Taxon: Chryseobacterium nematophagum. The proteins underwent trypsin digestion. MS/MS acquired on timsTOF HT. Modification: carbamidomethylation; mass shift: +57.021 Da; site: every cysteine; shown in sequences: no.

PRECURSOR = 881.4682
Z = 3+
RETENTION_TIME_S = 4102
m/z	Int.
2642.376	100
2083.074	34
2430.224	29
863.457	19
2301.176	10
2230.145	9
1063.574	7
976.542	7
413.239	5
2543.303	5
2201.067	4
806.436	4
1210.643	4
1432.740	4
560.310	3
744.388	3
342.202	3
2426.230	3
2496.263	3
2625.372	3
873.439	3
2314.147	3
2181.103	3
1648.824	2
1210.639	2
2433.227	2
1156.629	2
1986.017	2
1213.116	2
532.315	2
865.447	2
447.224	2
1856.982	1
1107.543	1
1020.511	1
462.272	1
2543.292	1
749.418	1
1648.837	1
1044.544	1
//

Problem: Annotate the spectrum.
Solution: 462.272 y4, 749.418 y6, 806.436 y7, 863.457 y8, 976.542 y9, 1063.574 y10, 1210.639 y11, 1856.982 y16, 1986.017 y17, 2083.074 y18, 2230.145 y19, 2301.176 y20, 2430.224 y21, 2543.303 y22, 342.202 b3, 413.239 b4, 560.310 b5, 1156.629 b10, 1432.740 b12, 2181.103 b19, 1213.116 b21 2+, 2496.263 b22, 1648.824 b14-H2O, 532.315 a5, 2642.376 p

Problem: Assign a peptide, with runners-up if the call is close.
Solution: VIEAFPEKELFEFSIGGMRPFAK, 99%

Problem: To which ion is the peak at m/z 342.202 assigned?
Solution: m/z 342.202 = b3; the first 3 residues (VIE), charge 1+.

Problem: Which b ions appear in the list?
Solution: b3, b4, b5, b10, b12, b19, b21 and b22.